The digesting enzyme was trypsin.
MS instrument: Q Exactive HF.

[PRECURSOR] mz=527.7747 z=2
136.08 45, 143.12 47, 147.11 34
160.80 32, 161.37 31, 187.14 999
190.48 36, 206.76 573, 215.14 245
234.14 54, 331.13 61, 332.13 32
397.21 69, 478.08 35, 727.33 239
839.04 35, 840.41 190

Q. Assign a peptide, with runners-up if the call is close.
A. TLLSQDYSK
Confidence: 99%

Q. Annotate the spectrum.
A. 147.11 y1, 234.14 y2, 397.21 y3, 727.33 y6, 840.41 y7, 215.14 b2, 187.14 a2, 136.08 immonium Y

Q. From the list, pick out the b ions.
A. b2.

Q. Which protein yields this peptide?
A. CRISPR system Cmr subunit Cmr5 (cmr5, Q8U1T0), residues 127 to 135.